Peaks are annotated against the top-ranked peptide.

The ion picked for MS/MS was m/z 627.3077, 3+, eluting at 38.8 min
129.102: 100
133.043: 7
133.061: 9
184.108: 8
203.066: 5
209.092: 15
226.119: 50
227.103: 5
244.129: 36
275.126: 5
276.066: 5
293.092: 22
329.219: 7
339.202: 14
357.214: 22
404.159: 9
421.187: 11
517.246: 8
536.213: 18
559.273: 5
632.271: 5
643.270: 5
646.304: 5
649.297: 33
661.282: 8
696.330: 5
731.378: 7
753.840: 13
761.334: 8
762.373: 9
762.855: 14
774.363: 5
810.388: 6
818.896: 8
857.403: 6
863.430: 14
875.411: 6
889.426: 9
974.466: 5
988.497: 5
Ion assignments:
| m/z | ion |
|---|---|
| 133.061 | y_1 +N |
| 293.092 | y_2 +C[+57.0215] |
| 421.187 | y_3 +K |
| 536.213 | y_4 +D |
| 649.297 | y_5 +L |
| 863.430 | y_7 +TI |
| 818.896 | y_14++ |
| 244.129 | b_2 +DK |
| 357.214 | b_3 +I |
| 559.273 | b_5 +SD |
| 646.304 | b_6 +S |
| 761.334 | b_7 +D |
| 889.426 | b_8 +K |
| 276.066 | y_2-NH3 |
| 404.159 | y_3-NH3 |
| 632.271 | y_5-NH3 |
| 974.466 | y_8-NH3 |
| 753.840 | y_13-NH3++ |
| 810.388 | y_14-NH3++ |
| 226.119 | b_2-H2O |
| 227.103 | b_2-NH3 |
| 339.202 | b_3-H2O |
| 329.219 | a_3 |
| 203.066 | int. SD |
| 517.246 | int. LDKC[+57.0215] |
| 133.043 | imm C(cam) |
Top candidate: DKISDSDKQTILDKC[+57.0215]N
ID confidence: 0.99
Formula: C76H130N22O31S | Calculated monoisotopic mass: 1878.8993 Da | Error: +1.0 ppm | Matched intensity: 63% | Bonds covered: 12 of 15

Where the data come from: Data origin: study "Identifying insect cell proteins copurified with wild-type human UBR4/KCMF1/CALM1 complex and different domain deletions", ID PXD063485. The sample derives from Trichoplusia ni. Experimental condition: strain: High Five cells; material: purified recombinant human UBR4/KCMF1/CALM1 complex with copurified insect proteins; extract: HisTrap affinity and size-exclusion purification. Protein digestion was performed with Asp-N. Fragmentation was carried out by HCD, with Orbitrap Exploris 480 as the instrument.